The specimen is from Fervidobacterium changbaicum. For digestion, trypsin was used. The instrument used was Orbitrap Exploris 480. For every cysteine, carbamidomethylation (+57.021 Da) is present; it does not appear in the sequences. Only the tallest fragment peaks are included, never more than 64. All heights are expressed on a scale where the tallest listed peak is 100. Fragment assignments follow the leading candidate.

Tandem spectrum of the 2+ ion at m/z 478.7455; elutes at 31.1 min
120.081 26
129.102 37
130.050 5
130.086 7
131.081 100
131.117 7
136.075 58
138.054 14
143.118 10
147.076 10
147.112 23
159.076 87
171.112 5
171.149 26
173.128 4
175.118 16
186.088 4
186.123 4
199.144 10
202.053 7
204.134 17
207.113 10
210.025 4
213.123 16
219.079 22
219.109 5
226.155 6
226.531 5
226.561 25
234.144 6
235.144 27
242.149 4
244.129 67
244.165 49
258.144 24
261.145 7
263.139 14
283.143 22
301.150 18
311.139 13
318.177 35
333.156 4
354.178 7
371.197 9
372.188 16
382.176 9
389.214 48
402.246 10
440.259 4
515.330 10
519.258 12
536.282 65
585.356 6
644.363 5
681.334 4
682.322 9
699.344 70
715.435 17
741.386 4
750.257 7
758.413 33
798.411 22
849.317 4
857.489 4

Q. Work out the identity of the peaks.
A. y1 +K = 147.11, y2 +G = 204.13, y3 +N = 318.18, y4 +A = 389.21, y5 +F = 536.28, y6 +Y = 699.34, y7 +V = 798.41, b2 +SA = 159.08, b3 +V = 258.14, y1-H2O = 129.10, y1-NH3 = 130.09, y2-H2O = 186.12, y3-NH3 = 301.15, y4-NH3 = 372.19, y5-NH3 = 519.26, y6-NH3 = 682.32, a2 = 131.08, internal-AV-CO = 143.12, internal-AV = 171.11, internal-AN = 186.09, internal-VY-CO = 235.14, internal-VY = 263.14, internal-YF-CO = 283.14, internal-YF = 311.14, internal-FAN = 333.16, internal-YFA = 382.18, F immonium = 120.08, Y immonium = 136.08

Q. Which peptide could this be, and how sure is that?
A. SAVYFANGK
Estimated confidence: firm, 99%
Lower-ranked matches: nothing close

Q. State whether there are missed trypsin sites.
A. None were missed.

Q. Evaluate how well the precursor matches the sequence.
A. Calculated m/z: 478.7454; error: +0.1 ppm.

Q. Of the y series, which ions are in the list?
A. y1, y2, y3, y4, y5, y6 and y7.

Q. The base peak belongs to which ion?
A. The ion observed at m/z 131.081 is a2. It represents the first 2 residues (SA), charge 1+, minus CO.